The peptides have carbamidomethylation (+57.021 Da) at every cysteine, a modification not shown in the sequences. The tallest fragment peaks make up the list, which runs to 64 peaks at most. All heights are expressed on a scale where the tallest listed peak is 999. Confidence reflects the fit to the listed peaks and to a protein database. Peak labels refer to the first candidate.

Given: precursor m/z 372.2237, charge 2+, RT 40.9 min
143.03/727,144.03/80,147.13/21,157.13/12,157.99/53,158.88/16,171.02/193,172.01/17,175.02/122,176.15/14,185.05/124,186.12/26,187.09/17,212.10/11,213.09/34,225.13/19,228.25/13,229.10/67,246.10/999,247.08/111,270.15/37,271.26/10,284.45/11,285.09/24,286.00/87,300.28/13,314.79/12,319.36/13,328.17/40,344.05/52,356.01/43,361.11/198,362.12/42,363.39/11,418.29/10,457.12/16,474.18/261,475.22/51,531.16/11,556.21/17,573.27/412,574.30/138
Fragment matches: y1 = 175.02, y2 = 246.10, y3 = 361.11, y4 = 474.18, y5 = 573.27, b2 = 171.02, b3 = 270.15, y1-NH3 = 157.99, y2-NH3 = 229.10, y3-NH3 = 344.05, a2 = 143.03, y3 isotope = 362.12, y4 isotope = 475.22, y5 isotope = 574.30
Leading candidate: GIVLDAR
Match confidence: near certain
Alternative assignments: -
Modified residues: none | Elemental formula: C32H58N10O10 | Monoisotopic mass: 742.4337 Da | Precursor mass error: -1.2 ppm | Bond coverage: 5 of 6 | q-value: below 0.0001 | Observed mass: 742.433 Da

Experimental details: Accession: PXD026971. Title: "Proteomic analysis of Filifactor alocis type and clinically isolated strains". Derived from Filifactor alocis. Recorded for this sample: material: cells; medium: fastidious anaerobe agar; time: 3 days; extract: tryptic digest (PreOmics iST). Digestion of the proteins employed trypsin. Fragmentation by HCD; spectra measured on Orbitrap Fusion. Low-resolution MS/MS; allow 0.5 m/z on fragment masses.